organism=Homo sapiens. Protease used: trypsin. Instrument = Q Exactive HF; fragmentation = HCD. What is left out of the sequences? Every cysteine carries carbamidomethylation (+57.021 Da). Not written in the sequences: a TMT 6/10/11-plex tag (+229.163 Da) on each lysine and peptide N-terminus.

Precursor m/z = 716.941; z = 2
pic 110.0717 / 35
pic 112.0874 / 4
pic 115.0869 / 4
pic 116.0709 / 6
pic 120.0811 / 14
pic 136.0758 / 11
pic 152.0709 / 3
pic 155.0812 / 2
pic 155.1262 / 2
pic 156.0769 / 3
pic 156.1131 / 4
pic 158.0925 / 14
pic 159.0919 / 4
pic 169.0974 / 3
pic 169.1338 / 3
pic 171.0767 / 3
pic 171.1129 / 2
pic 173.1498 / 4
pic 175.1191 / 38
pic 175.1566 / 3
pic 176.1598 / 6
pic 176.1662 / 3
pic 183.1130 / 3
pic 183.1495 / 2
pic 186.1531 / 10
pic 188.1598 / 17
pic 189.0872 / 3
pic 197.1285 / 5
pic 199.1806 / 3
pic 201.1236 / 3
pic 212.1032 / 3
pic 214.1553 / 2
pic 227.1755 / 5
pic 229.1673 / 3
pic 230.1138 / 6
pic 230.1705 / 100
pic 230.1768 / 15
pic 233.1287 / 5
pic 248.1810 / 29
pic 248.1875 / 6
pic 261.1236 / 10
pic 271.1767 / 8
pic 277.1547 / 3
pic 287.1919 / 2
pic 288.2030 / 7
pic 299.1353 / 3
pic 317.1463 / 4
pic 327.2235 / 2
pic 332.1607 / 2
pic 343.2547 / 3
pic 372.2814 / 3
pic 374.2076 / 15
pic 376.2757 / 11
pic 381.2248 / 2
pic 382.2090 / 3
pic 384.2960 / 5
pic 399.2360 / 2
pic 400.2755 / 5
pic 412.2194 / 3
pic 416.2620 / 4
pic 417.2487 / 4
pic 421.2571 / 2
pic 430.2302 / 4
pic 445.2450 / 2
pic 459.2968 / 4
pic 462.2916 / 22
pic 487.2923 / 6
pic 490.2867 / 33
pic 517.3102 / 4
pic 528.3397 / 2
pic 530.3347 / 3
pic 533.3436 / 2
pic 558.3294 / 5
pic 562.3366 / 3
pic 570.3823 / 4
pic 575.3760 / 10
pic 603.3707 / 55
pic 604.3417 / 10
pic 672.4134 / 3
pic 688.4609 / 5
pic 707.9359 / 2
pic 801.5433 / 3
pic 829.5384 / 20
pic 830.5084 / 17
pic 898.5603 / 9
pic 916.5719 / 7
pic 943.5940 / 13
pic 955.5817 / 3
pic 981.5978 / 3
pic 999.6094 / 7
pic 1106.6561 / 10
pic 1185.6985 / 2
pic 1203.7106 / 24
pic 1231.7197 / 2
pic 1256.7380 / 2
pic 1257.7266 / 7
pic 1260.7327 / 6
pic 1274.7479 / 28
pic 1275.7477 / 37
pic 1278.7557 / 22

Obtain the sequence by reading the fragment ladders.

The precursor at m/z 716.941, charge 2+, has a neutral mass of 1431.867 Da.

y series from the C-terminal end, starting value H2O + H+ (19.018):
y1 175.1191: +156.1013 = R
y2 288.2030: +113.0839 = L/I
y3 416.2620: +128.0590 = Q
y4 517.3102: +101.0482 = T
y5 604.3417: +87.0315 = S
y7 830.5084: +226.1667 = a gap consistent with L/I + L/I
y8 943.5940: +113.0856 = L/I
y9 1106.6561: +163.0621 = Y
Step from the final y ion to the whole peptide (MH+): 326.22 = P with the terminal +229.16

b series read N-terminus first; origin at a proton (1.007):
b1 327.2235: +326.2162 = P with the terminal +229.16
b2 490.2867: +163.0632 = Y
b3 603.3707: +113.0840 = L/I
b5 829.5384: +226.1677 = a gap consistent with L/I + L/I
b6 916.5719: +87.0335 = S

The steps fix PYL<226.1677>STQLR, where a mass stands for residues that they leave open. Mass does not tell L from I, so L stands for either.

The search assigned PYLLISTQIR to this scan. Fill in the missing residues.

226.1677: LI, 226.168 by calculation
The whole peptide comes to 1431.865 Da, against 1431.867 measured.

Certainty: 0.99
Peak identities:
230.1705	whole tag
603.3707	b3
175.1191	y1
490.2867	b2
462.2916	a2
829.5384	b5
830.5084	y7
158.0925	y1-17
943.5940	y8
136.0758	Imm-Y
1106.6561	y9
575.3760	a3
604.3417	y5
898.5603	b6-18
271.1767	y2-17
288.2030	y2
916.5719	b6
999.6094	b7-18
517.3102	y4
112.0874	Imm-R-17
317.1463	int(STQ)
430.2302	int(ISTQ)
416.2620	y3
299.1353	int(STQ-18)
801.5433	a5
707.9359	precursor-18^2
399.2360	y3-17
327.2235	b1